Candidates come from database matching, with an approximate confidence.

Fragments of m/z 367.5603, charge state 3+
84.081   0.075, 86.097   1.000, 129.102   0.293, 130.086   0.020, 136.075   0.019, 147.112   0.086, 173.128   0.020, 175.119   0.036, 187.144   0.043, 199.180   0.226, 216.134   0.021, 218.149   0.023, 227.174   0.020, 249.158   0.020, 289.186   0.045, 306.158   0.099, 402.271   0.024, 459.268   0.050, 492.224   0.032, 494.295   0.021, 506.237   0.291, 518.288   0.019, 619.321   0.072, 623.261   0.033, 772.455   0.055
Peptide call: LSKEIQIAAK - 99%
PTMs: none; Error: -0.9 ppm; Organism: Pseudomonas putida; Order taken from the database: S2-K3, E4-Q6
Labelled peaks: 147.112 = y1 +K, 218.149 = y2 +A, 289.186 = y3 +A, 402.271 = y4 +I, 772.455 = y7 +EIQ, 494.295 = y9++ +SK, 129.102 = y1-H2O, 130.086 = y1-NH3, 173.128 = a2, 216.134 = int. SK, 84.081 = K-NH3 immonium, 86.097 = L/I immonium

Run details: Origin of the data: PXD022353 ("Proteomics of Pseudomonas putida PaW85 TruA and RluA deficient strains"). Organism of origin: Pseudomonas putida KT2440. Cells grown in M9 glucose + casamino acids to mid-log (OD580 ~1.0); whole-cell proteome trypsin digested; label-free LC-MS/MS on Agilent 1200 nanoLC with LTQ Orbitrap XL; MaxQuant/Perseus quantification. The sample: strain: PaW85 (KT2440 isogenic); material: whole cells; genotype: rluA deletion; medium: M9 glucose + casamino acids; time: mid-log phase. Proteolytic enzyme: trypsin. MS used: LTQ Orbitrap XL.